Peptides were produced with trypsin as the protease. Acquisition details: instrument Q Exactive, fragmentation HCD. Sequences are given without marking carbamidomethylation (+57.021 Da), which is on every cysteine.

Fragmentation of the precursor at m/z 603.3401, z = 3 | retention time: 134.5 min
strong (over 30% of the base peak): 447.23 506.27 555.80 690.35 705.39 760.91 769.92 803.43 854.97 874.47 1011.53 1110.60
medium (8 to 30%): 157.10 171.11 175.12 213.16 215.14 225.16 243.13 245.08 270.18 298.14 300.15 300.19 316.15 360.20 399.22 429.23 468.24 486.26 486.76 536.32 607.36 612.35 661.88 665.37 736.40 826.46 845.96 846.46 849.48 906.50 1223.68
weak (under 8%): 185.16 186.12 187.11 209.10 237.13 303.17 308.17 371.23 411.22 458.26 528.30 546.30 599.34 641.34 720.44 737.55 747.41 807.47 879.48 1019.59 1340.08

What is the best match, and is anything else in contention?
VGIESVIVHALSGVSGAGR
Confidence in the match: 99%

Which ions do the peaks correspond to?
157.10 b2, 171.11 GI internal, 175.12 y1, 185.16 VI-CO internal, 187.11 SV internal, 209.10 HA internal, 213.16 VI internal, 215.14 IE-CO internal, 237.13 VH internal, 243.13 IE internal, 270.18 b3, 298.14 ESV-H2O internal, 300.15 GIE internal, 300.19 SVI internal, 303.17 y3, 308.17 VHA internal, 316.15 ESV internal, 360.20 y4, 371.23 a4, 399.22 b4, 429.23 IESV internal, 447.23 y5, 458.26 a5, 486.26 b5, 506.27 y11++, 546.30 y6, 555.80 y12++, 612.35 y13++, 661.88 y14++, 690.35 y8, 705.39 y15++, 760.91 y16-H2O++, 769.92 y16++, 803.43 y9, 826.46 y17++, 845.96 y18-H2O++, 846.46 y18-NH3++, 854.97 y18++, 874.47 y10, 1011.53 y11, 1110.60 y12, 1223.68 y13

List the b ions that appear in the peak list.
b2, b3, b4 and b5.